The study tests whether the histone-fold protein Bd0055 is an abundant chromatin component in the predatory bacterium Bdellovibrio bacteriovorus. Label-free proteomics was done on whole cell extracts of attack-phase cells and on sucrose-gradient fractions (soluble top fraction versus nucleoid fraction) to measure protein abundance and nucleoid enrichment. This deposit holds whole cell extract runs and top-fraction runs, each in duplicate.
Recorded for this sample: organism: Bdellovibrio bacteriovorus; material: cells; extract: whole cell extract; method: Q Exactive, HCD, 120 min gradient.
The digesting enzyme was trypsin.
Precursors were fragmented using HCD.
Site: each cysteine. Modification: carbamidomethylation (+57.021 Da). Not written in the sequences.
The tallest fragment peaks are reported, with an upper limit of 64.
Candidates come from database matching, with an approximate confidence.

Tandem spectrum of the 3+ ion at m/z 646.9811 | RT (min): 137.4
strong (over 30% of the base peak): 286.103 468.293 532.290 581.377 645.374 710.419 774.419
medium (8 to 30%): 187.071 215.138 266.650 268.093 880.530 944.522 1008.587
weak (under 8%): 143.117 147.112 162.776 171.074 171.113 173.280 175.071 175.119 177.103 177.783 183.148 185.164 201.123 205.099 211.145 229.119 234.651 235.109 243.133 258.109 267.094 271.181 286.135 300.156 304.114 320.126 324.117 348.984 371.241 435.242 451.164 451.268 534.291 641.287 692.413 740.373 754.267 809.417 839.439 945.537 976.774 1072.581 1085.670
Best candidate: DSTMGFDIGAGLEIPLM[Oxidation]R, probability 99%
Calculated monoisotopic mass: 1937.9227 Da
Error: -0.6 ppm
Bonds covered: 9 of 17
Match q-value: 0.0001
Protein: Outer membrane protein beta-barrel domain-containing protein (B9G79_09355, A0A1Z3N8J2)
Observed mass: 1937.921 Da
Residues whose order the peaks leave open: D1-T3, M4-D7, G9-A10, G11-L12, L16-M17
Peak labels:
143.117 → IG-CO internal
171.113 → IG internal
175.071 → a2
175.119 → y1
177.103 → GF-CO internal
183.148 → IP-CO internal
201.123 → DI-CO internal
205.099 → GF internal
211.145 → IP internal
215.138 → LE-CO internal
229.119 → DI internal
234.651 → y4-CH4SO++
243.133 → LE internal
266.650 → y4++
286.103 → b3-H2O
300.156 → GLE internal
304.114 → b3
320.126 → STM internal
371.241 → y3-CH4SO
435.242 → y3
451.164 → MGFD internal
468.293 → y4-CH4SO
532.290 → y4
581.377 → y5-CH4SO
645.374 → y5
710.419 → y6-CH4SO
754.267 → b7
774.419 → y6
880.530 → y8-CH4SO
944.522 → y8
1008.587 → y10-CH4SO
1072.581 → y10